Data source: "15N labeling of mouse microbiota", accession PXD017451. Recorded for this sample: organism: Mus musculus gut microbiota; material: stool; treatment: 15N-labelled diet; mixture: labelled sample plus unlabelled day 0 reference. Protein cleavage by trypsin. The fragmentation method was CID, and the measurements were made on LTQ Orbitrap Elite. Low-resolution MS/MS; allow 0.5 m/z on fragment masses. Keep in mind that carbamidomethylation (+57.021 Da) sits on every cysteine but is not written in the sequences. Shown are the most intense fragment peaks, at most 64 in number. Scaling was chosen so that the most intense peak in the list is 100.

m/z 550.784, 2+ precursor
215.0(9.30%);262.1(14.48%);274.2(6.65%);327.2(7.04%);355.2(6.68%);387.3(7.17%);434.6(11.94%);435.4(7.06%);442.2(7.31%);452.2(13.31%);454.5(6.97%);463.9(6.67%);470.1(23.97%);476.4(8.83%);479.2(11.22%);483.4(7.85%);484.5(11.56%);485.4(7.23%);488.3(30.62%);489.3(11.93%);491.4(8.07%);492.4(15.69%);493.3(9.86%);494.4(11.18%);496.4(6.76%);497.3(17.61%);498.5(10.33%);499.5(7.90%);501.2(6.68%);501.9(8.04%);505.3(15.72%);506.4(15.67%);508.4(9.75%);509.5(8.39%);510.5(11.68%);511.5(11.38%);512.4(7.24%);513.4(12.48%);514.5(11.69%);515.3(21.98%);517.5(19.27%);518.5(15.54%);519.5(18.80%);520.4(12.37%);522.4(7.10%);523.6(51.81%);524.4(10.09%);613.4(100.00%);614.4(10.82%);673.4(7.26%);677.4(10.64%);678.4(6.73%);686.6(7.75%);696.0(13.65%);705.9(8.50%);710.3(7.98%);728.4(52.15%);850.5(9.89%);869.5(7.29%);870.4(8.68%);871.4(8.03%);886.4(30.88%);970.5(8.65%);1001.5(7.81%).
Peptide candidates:
#1 VDGTDPELVR (firm, 99%)
PTMs: none
Elemental formula: C46H77N13O18
Bonds covered: 6 of 9
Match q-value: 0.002
Neutral mass: 1099.553 Da
Peptide ends: one end was not made by the enzyme
Residues the ladder does not order: G3-T4, P6-E7, V9-R10
Peak annotations:
y2+	274.2
y3+	387.3
y5+	613.4
y6+	728.4
y8+	886.4
y9+	1001.5
y9++	501.2
b2+	215.0
b5+	488.3
y6-H2O+	710.3
y8-NH3+	869.5
b4-H2O+	355.2
b5-H2O+	470.1
b5+ iso1	489.3
y5+ iso1	614.4